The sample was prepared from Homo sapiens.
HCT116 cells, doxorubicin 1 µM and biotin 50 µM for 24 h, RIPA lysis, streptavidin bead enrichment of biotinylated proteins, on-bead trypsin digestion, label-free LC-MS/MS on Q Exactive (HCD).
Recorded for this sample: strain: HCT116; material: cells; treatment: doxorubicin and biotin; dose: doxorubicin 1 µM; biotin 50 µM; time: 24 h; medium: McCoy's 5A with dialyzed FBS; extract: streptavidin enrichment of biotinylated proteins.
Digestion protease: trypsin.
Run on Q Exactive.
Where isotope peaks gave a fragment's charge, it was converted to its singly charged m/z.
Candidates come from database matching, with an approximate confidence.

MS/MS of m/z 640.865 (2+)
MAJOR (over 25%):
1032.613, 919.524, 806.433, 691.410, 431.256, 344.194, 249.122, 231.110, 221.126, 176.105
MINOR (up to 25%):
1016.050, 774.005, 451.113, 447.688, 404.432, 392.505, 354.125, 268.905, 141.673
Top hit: FTLLDFINAVK [99%]
PTMs: none
Elemental formula: C62H97N13O16
Calculated monoisotopic mass: 1279.7176 Da
Intensity explained: 64%
Source protein: Ubiquitin-like modifier-activating enzyme 6 (UBA6, A0AVT1)
Residues: 966-976
Protein's organism: Homo sapiens
Specificity: one end was not made by the enzyme
Residues the ladder does not order: F1-T2, F6-I7, N8-K11
Ions assigned: 919.524 is y8, 806.433 is y7, 221.126 is a2, 1032.613 is y9, 344.194 is b3-H2O, 231.110 is b2-H2O, 691.410 is y6, 249.122 is b2, 431.256 is y4